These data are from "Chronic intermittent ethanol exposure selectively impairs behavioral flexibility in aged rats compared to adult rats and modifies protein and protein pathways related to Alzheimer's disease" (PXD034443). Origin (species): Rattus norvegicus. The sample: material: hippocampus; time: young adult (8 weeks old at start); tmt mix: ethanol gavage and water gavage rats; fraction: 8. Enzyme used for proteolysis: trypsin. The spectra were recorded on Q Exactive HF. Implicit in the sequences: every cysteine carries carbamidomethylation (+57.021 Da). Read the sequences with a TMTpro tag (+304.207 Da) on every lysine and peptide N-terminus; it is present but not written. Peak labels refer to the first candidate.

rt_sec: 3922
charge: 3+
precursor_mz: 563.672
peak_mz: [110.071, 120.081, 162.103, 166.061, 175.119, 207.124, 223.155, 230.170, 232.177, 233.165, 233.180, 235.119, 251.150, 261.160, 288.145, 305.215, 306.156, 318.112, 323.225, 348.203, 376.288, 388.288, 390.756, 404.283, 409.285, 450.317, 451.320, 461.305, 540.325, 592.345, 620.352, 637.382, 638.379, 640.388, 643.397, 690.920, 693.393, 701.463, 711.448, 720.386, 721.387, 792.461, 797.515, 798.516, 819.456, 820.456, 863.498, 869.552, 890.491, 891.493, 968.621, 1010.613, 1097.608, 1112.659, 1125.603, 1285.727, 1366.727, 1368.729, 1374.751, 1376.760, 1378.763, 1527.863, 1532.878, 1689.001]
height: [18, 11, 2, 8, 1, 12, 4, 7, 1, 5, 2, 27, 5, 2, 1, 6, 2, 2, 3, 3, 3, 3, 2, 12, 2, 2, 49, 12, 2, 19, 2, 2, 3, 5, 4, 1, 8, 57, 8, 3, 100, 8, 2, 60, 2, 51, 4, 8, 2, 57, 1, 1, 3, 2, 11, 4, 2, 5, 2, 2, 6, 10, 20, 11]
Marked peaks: 451.320 (y1); 701.463 (y3); 798.516 (y4); 869.552 (y5); 968.621 (y6); 1285.727 (y9); 404.283 (b1); 461.305 (b2); 592.345 (b3); 721.387 (b4); 820.456 (b5); 891.493 (b6); 1125.603 (b8); 540.325 (y7-18^2+); 376.288 (a1); 693.393 (a4); 792.461 (a5); 863.498 (a6); 1097.608 (a8); 1689.001 (p); 207.124 (int(PH-28)); 223.155 (int(HL-28)); 235.119 (int(PH)); 251.150 (int(HL)); 306.156 (int(APH)); 318.112 (int(GME)); 348.203 (int(PHL)); 110.071 (imm H); 305.215 (whole tag)
What it could be:
1. VGMEVAPHLK (high, 99%)
Modifications: only the fixed ones | Formula: C64[13C]14H131N15[15N]4O19S | Calculated mass: 1687.9940 Da | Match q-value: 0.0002 | Observed mass: 1687.994 Da